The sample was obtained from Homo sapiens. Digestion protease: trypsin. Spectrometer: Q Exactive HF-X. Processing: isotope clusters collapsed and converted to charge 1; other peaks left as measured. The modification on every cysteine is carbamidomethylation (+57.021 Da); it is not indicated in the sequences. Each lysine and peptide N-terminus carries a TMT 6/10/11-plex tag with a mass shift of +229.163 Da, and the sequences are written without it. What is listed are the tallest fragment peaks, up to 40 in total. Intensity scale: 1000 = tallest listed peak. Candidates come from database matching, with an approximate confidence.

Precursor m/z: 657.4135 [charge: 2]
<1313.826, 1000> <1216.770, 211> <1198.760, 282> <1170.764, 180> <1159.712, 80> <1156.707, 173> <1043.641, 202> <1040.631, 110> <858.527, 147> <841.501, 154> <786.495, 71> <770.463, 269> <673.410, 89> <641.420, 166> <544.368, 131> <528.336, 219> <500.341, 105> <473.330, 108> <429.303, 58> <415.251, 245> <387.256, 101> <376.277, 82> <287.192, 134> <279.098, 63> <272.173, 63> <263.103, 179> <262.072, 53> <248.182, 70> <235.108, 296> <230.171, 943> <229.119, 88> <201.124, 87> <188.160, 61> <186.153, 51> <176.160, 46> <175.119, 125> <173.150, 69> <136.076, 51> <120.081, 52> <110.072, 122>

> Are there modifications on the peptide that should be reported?
Nope.

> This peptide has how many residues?
Length: 8 residues.

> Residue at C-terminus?
P, that is, proline.

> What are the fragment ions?
| m/z | ion |
|---|---|
| 473.330 | y2+ |
| 544.368 | y3+ |
| 673.410 | y4+ |
| 786.495 | y5+ |
| 287.192 | b1+ |
| 415.251 | b2+ |
| 528.336 | b3+ |
| 641.420 | b4+ |
| 770.463 | b5+ |
| 841.501 | b6+ |
| 1198.760 | b7+ |
| 387.256 | a2+ |
| 500.341 | a3+ |
| 1170.764 | a7+ |
| 1313.826 | p+ |
| 230.171 | cleaved tag |

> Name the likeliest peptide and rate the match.
#1 GQLLEAKP, high

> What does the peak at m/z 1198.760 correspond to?
The peak at m/z 1198.760 is the ion b7+, which here means the first 7 residues (GQLLEAK), charge 1+.

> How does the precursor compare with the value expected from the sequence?
Calculated m/z 657.4133 implies an error of +0.3 ppm.

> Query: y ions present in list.
y2, y3, y4 and y5.